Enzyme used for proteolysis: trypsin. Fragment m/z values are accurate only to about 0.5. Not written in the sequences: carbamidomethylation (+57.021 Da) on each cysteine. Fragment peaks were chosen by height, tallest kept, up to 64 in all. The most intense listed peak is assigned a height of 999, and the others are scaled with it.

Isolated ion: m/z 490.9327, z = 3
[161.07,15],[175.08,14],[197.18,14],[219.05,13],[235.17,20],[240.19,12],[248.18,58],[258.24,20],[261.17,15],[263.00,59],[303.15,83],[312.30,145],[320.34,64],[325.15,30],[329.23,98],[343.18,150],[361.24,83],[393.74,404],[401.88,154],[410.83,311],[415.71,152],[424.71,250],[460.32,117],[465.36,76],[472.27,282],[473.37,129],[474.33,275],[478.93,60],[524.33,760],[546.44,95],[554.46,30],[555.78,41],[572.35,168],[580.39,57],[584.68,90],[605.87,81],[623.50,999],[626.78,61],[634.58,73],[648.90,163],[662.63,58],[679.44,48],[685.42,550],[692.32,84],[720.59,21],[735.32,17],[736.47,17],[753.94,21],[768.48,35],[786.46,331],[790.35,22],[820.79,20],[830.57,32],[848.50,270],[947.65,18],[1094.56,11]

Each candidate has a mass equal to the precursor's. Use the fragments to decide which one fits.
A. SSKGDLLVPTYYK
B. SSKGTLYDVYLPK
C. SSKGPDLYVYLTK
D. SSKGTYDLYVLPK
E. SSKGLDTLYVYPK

Candidate C.

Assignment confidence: 0.99
Assigned peaks: y(5) at 623.50 | y(4) at 524.33 | b(7) at 685.42 | y(6) 2+ at 393.74 | y(6) at 786.46 | b(9) 2+ at 474.33 | b(8) at 848.50 | b(8) 2+ at 424.71 | b(6) at 572.35 | y(11) 2+ at 648.90 | b(8)-H2O 2+ at 415.71 | b(7) 2+ or b(4)-NH3 at 343.18 | y(5) 2+ at 312.30 | y(10) 2+ at 584.68 | y(12) 2+ at 692.32 | y(3) at 361.24 | b(3) at 303.15 | b(9)-H2O 2+ at 465.36 | y(2) at 248.18 | b(10) 2+ at 555.78 | y(6)-H2O at 768.48 | b(2) at 175.08